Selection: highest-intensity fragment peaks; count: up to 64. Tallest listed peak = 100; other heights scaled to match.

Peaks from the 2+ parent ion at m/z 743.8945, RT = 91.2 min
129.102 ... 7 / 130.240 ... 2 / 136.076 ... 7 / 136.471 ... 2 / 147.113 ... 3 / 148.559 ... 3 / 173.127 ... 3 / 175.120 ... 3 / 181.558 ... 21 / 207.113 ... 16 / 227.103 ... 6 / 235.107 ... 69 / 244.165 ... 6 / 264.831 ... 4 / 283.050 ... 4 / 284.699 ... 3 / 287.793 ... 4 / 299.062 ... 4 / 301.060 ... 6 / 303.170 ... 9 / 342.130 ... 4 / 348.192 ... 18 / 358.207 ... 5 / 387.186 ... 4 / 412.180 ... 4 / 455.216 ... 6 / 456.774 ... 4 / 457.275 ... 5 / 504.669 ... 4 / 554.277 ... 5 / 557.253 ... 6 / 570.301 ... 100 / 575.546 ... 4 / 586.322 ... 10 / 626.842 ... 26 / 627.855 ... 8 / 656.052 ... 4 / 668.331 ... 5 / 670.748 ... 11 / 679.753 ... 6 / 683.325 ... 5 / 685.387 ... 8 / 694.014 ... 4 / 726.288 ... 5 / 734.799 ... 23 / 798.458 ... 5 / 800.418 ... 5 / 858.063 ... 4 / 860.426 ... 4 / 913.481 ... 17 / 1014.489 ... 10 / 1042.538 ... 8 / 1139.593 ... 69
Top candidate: YALPEDLVEVNPK
Confidence: firm, 99%
Molecular formula: C68H107N15O22
Monoisotopic mass: 1485.7715 Da
Error: +2.0 ppm
Cleavages seen: 9 of 12
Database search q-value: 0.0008
Protein: Plastin-2 (Lcp1, Q61233)
Protein's organism: Mus musculus
Measured neutral mass: 1485.774 Da
Peptide ends: one end was not made by the enzyme
Residues the ladder does not order: Y1-A2, E5-L7
Peak assignments: 129.10 = y1-H2O; 136.08 = Imm-Y; 147.11 = y1; 207.11 = a2; 227.10 = int(PE); 235.11 = b2; 244.17 = y2; 342.13 = int(PED); 348.19 = b3; 358.21 = y3; 455.22 = int(LPED); 457.28 = y4; 570.30 = y10(2+); 586.32 = y5; 626.84 = y11(2+); 683.33 = int(PEDLVE); 685.39 = y6; 1042.54 = y9; 1139.59 = y10

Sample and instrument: Sample: Mus musculus. Experimental condition: strain: immortalized bone-marrow-derived macrophages (iBMDM); material: cells; genotype: wild type; treatment: Pam3CSK4 priming then transfected Kdo2-lipid A (double stimulation); time: 6 h priming then 24 h transfection. Protease for the digest: trypsin. For these measurements the instrument was LTQ Orbitrap Elite and fragmentation was done by HCD.